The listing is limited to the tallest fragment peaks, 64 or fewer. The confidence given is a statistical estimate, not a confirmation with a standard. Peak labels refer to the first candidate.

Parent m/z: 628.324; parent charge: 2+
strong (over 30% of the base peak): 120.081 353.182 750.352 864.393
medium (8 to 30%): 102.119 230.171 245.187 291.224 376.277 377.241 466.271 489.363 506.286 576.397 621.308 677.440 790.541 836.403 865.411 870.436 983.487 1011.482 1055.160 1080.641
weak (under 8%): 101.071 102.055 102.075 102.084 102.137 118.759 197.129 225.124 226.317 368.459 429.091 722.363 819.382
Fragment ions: {"102.055": "immonium E", "120.081": "immonium F", "230.171": "intact tag", "245.187": "y2", "377.241": "b1", "506.286": "b2", "621.308": "b3", "722.363": "a4", "750.352": "b4", "836.403": "a5", "864.393": "b5", "1011.482": "b6"}
Sequence: [+229.1629]-FEDENFIL (firm, 98%)
Elemental formula: C56[13C]4H87N10[15N]O18
Theoretical neutral mass: 1254.6335 Da
Bond coverage: 6 of 7
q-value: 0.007
Measured neutral mass: 1254.633 Da
Residues the ladder does not order: none

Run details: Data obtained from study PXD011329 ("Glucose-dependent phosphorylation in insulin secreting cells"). Sample species: Rattus norvegicus. RIPA lysis, TCEP reduction, iodoacetamide alkylation, methanol/chloroform precipitation, trypsin/LysC digestion, TMT10plex labelling and pooling, TiO2 phosphopeptide enrichment; nano RP-LC MS/MS on an LTQ Orbitrap Elite with C18 PepMap columns. Recorded for this sample: strain: INS-1E; material: cell lysate; medium: Krebs-Ringer bicarbonate HEPES buffer; multiplexed conditions: high glucose 16.7 mM and low glucose 2.5 mM at 5, 30 and 60 min. Proteins were cut into peptides with trypsin. The instrument was LTQ Orbitrap Elite.